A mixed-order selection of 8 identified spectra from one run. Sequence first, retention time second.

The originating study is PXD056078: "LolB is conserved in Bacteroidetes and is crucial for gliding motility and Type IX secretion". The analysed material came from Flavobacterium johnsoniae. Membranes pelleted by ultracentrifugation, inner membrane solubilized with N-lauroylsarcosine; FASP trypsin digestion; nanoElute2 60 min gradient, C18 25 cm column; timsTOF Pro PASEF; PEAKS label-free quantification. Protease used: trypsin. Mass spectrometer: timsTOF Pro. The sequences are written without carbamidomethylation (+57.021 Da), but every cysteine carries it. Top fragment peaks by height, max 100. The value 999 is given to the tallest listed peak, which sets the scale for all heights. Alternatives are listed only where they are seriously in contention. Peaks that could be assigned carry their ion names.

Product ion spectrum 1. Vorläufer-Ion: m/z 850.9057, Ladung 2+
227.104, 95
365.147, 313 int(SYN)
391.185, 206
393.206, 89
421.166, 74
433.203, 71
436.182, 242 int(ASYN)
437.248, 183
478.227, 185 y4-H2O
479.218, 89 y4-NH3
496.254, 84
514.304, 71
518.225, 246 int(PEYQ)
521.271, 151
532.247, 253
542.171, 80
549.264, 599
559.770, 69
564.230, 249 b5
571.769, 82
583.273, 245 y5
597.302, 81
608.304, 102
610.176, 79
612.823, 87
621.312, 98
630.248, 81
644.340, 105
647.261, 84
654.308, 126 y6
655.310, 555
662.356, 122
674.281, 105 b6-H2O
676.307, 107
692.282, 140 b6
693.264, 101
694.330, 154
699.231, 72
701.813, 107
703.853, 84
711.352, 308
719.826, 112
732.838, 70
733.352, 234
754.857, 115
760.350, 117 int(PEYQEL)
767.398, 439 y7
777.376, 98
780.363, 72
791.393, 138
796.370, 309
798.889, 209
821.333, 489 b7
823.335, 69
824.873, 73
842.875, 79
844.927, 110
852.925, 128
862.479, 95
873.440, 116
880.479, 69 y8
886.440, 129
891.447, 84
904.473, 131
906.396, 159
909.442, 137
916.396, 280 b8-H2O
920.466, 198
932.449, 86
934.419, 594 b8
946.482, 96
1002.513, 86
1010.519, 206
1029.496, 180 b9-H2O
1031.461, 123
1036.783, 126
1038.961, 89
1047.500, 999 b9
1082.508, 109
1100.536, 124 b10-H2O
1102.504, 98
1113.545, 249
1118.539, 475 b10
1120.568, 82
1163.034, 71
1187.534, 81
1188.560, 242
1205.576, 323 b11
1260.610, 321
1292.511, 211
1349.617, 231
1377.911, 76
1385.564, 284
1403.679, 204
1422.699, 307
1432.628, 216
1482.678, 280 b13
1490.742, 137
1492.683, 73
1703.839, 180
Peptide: SSPEYQELLASYNIS, 0.99
RT (min): 47.3

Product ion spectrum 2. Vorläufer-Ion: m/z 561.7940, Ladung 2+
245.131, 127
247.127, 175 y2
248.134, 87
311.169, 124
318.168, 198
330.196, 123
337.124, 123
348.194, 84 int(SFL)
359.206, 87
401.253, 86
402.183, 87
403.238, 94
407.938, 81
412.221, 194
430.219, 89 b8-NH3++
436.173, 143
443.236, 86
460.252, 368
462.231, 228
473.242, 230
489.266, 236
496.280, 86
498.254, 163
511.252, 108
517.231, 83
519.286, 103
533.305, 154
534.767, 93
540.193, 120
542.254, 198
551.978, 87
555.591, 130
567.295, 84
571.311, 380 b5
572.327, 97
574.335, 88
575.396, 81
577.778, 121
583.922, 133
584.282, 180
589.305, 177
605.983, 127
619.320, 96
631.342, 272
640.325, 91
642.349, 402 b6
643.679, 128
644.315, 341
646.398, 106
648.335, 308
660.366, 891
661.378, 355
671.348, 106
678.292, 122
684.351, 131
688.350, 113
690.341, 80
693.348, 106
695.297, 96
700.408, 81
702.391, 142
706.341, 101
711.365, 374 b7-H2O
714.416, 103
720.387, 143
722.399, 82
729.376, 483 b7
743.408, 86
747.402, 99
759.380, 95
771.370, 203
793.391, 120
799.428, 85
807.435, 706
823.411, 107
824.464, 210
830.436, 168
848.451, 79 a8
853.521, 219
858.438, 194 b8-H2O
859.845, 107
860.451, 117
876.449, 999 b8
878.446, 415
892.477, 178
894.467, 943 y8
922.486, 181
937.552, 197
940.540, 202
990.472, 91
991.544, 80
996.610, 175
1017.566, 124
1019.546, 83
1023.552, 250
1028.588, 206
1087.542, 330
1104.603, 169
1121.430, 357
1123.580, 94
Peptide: DLDKVASFLD, 0.90
RT (min): 43.4

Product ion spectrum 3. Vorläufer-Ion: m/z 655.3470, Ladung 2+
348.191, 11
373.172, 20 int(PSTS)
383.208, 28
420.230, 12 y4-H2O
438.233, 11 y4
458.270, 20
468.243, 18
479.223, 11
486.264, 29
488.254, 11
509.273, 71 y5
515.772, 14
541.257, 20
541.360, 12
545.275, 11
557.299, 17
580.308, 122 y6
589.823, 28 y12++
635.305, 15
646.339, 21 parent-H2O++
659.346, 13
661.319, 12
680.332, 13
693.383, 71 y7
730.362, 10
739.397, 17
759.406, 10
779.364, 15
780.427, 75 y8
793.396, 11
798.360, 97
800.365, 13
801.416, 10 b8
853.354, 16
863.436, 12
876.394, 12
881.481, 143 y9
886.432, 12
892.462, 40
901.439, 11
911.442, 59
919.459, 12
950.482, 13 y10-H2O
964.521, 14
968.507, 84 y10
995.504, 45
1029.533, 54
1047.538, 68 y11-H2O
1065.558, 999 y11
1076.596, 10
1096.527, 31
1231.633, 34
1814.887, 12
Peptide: MIPSTSIAAGFSK, 0.99
RT (min): 35.5

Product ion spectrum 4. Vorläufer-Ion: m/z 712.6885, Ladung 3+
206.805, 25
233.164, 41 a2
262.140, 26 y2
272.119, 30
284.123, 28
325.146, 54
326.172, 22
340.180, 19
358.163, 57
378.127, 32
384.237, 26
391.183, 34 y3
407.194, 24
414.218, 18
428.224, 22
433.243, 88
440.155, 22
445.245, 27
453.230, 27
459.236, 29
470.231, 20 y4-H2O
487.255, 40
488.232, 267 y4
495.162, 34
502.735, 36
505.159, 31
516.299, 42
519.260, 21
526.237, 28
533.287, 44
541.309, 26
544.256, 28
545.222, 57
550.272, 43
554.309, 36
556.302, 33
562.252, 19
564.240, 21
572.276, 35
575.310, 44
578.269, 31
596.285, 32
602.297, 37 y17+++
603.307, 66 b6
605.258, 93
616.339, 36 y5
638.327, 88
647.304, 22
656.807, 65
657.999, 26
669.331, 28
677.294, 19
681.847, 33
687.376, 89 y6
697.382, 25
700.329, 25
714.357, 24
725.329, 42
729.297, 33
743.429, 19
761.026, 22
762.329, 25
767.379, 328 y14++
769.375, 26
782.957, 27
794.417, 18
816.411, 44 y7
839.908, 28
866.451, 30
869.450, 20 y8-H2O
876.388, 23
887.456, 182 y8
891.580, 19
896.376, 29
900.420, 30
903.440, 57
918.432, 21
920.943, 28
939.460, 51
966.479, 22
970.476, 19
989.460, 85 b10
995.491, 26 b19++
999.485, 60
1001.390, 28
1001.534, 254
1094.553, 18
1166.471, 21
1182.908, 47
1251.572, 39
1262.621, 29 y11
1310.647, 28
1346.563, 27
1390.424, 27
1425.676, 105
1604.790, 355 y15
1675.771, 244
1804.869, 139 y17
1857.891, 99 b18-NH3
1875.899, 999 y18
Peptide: FIAEAAGVDDFIAEAKPEDK, 0.99
RT (min): 41.7

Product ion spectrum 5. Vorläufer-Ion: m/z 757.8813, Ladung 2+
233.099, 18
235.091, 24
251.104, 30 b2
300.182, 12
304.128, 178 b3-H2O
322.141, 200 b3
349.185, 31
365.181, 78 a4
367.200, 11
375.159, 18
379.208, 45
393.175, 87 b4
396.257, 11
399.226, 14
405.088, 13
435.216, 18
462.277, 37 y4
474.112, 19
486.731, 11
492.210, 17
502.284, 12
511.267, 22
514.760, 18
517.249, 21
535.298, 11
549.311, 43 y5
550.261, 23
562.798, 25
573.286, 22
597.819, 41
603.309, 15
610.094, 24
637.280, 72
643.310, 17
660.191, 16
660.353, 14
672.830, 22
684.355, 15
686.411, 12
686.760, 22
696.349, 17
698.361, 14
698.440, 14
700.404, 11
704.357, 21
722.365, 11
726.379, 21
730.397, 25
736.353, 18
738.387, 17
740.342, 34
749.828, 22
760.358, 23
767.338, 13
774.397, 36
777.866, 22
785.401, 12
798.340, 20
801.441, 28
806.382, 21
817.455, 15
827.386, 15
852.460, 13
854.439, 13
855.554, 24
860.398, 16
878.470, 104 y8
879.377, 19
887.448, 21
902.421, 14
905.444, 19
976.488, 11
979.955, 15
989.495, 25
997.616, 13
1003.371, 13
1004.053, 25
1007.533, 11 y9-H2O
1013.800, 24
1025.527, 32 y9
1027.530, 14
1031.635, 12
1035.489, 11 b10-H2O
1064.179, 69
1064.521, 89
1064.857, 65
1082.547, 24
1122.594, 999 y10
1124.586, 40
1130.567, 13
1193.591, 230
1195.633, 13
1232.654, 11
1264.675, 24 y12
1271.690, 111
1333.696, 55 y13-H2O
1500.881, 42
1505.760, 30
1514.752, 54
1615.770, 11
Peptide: YSAAPFELSSIMAK, 0.99
RT (min): 46.7

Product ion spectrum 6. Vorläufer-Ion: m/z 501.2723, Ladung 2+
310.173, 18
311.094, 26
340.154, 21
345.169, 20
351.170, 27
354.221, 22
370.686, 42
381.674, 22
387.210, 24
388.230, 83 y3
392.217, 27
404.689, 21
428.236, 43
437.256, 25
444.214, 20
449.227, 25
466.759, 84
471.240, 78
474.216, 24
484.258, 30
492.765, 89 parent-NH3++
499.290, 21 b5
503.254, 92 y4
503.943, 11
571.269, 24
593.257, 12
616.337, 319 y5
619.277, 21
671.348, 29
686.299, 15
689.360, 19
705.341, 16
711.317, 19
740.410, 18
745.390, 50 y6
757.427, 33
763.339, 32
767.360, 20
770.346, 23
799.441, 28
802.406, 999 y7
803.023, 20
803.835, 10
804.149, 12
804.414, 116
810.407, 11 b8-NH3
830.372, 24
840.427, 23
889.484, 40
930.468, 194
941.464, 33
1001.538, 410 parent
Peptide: AKGELDVNR, 0.99
RT (min): 11.4

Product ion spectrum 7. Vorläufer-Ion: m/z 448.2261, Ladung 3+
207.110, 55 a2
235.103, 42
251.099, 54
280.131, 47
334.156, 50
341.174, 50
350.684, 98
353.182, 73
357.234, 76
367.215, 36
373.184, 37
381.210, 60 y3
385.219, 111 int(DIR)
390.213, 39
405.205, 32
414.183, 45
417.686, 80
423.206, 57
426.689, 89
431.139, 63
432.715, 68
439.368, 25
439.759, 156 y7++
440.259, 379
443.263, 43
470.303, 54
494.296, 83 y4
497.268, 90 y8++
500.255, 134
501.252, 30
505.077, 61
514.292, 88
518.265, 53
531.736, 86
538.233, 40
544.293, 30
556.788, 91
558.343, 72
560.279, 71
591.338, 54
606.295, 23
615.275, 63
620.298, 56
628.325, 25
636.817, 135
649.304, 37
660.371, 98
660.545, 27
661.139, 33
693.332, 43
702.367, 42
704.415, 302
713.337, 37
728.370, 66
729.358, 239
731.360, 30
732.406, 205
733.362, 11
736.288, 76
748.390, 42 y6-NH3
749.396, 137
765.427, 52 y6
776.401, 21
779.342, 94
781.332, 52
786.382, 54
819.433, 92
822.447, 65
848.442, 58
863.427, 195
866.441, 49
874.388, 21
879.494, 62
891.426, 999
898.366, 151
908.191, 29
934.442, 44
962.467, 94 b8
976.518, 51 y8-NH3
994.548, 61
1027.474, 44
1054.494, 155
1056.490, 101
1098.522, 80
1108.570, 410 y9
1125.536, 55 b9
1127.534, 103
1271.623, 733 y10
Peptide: AYDDIRDLYAK, 0.99
RT (min): 29.2

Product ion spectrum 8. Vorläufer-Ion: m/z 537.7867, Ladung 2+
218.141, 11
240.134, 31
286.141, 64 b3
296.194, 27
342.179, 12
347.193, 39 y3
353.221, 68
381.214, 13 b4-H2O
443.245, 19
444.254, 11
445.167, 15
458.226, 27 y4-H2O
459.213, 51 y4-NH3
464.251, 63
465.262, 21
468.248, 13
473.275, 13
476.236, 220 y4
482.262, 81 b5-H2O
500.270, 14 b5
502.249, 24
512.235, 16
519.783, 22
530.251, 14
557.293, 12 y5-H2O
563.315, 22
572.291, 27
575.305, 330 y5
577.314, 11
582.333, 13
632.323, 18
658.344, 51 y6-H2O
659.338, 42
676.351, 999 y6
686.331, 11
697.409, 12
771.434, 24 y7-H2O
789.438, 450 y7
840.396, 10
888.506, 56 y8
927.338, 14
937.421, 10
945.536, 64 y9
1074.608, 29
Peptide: EGVITVEEAK, 0.99
RT (min): 23.0